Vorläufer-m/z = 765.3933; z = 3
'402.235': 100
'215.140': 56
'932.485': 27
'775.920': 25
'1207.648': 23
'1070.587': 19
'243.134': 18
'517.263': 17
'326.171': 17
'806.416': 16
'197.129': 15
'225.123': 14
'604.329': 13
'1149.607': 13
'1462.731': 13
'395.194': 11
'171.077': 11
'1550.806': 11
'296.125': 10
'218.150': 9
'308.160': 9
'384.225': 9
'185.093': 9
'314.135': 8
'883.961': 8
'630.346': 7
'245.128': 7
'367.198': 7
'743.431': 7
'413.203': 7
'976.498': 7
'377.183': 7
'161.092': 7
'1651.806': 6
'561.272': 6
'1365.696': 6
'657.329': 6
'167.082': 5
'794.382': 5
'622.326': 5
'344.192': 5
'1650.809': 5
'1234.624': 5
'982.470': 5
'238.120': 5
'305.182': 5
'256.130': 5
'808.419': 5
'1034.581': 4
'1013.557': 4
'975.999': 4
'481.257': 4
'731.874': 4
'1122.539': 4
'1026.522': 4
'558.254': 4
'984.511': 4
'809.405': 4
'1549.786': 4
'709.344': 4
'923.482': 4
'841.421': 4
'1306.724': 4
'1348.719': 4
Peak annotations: 218.150 [y2] | 305.182 [y3] | 402.235 [y4] | 517.263 [y5] | 630.346 [y6] | 743.431 [y7] | 1013.557 [y10] | 1070.587 [y11] | 1207.648 [y12] | 604.329 [y12 2+] | 1306.724 [y13] | 775.920 [y15 2+] | 883.961 [y17 2+] | 932.485 [y18 2+] | 975.999 [y19 2+] | 1026.522 [y20 2+] | 243.134 [b2] | 384.225 [y4-H2O] | 923.482 [y18-H2O 2+] | 225.123 [b2-H2O] | 326.171 [b3-H2O] | 413.203 [b4-H2O] | 215.140 [a2] | 167.082 [internal-SP-H2O] | 185.093 [internal-SP] | 238.120 [internal-PSA-H2O] | 245.128 [internal-PF] | 256.130 [internal-PSA] | 296.125 [internal-PSE-H2O] | 314.135 [internal-PSE] | 481.257 [internal-PFVH] | 558.254 [internal-PSEPF] | 657.329 [internal-PSEPFV] | 976.498 [y19 2+ M+1]
ID: ELTSPSEPFVHGGNVLIDPSAK, high, 99%
Formula: C102H160N26O34 | Precursor error: -0.4 ppm | Share of listed intensity explained: 69% | Source protein: Mannose-1-phosphate guanyltransferase (MPG1, Q4I1Y5) | Protein positions: 244-265 | Protein's organism: Gibberella zeae | Order not fixed by the main ion series: E1-L2, S6-E7, P8-F9, G13-V15, A21-K22

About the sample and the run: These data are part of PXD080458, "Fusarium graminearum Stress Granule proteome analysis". Sampled organism(s): Fusarium graminearum. Recorded for this sample: extract: stress granule-enriched fraction. Enzyme used for proteolysis: trypsin. Recorded on Q Exactive.